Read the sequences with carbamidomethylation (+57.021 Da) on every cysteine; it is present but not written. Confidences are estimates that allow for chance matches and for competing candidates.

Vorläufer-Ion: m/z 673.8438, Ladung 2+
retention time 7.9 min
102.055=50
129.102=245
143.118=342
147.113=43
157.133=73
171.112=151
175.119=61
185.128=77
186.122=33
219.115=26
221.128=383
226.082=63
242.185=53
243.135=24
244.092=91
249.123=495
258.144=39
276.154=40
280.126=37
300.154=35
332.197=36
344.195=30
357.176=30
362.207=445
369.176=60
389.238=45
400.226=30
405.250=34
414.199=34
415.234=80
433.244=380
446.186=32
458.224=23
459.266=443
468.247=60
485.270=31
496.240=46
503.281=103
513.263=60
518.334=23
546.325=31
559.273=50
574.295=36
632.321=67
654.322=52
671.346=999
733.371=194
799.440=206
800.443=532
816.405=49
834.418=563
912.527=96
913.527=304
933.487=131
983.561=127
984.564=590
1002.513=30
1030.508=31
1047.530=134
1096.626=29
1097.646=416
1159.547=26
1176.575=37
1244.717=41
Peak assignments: E immonium 102.055 | y1-H2O 129.102 | a2 143.118 | y1 147.113 | b2 171.112 | y2-H2O 258.144 | y2 276.154 | b3 300.154 | internal LEN 357.176 | y3 389.238 | b4 414.199 | internal TTEN 446.186 | internal TENL 458.224 | y4-H2O 485.270 | b5-NH3 496.240 | y4 503.281 | b5 513.263 | y5 632.321 | y6 733.371 | y7-H2O 816.405 | y7 834.418 | y8 933.487 | y9-NH3 1030.508 | y9 1047.530 | y10-NH3 1159.547 | y10 1176.575
Putative peptide: GLENVTTENLEK [99%]
Modifications: none
Molecular formula: C56H95N15O23
Share of listed intensity explained: 28%
Bonds covered: 10 of 11
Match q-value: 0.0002
Measured neutral mass: 1345.673 Da

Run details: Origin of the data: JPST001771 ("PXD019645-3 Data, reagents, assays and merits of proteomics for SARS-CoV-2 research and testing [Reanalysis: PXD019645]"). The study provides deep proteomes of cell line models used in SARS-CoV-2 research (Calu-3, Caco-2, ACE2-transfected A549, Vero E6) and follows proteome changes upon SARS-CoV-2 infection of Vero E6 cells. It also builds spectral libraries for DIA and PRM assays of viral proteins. The sample: material: cells. Enzyme: trypsin. The data come from Orbitrap Fusion Lumos.